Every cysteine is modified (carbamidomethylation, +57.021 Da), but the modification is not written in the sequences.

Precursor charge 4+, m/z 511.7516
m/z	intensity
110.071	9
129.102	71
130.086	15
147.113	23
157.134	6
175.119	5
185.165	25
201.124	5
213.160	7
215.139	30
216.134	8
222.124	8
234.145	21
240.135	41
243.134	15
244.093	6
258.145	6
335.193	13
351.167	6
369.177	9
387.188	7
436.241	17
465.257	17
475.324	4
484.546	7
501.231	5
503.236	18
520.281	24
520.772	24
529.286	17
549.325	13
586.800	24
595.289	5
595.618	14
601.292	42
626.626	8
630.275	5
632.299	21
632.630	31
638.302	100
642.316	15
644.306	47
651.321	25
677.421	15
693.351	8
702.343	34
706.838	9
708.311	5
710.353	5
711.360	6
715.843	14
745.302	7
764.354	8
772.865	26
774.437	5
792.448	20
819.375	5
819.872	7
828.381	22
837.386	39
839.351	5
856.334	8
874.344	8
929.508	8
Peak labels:
ion	m/z
y1+	147.113
y2+	234.145
y3+	335.193
y4+	436.241
y5+	549.325
y6+	677.421
y7+	792.448
y8+	929.508
y8++	465.257
y9++	529.286
y10++	586.800
y11++	651.321
y12++	715.843
y13++	772.865
y14++	837.386
y15+++	601.292
y16+++	644.306
b2+	243.134
y1-H2O+	129.102
y1-NH3+	130.086
y2-H2O+	216.134
y7-H2O+	774.437
y9-H2O++	520.281
y9-NH3++	520.772
y11-H2O++	642.316
y12-H2O++	706.838
y13-NH3++	764.354
y14-H2O++	828.381
a2+	215.139
EK-H2O internal	240.135
EN internal	244.093
EK internal	258.145
EKE-H2O internal	369.177
EKE internal	387.188
EKEN internal	501.231
imm. H	110.071
Sequence: IEKENEEDQHDKLTTSK (confidence 99%)
Modified residues: none; Mass error: +0.8 ppm; Matched intensity: 66%; Cleavages seen: 16 of 16; From protein: Phospholipase D-like domain-containing protein (SMUL_1163, A0AA86DXT3); Observed mass: 2042.977 Da

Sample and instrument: Species listed for the study: Sulfurospirillum multivorans and Sulfurospirillum cavolei NBRC 109482. Sample details: material: cells; extract: crude extract, short SDS gel cleanup. The digestion used trypsin. Tandem mass spectra were obtained on Orbitrap Fusion by means of HCD fragmentation.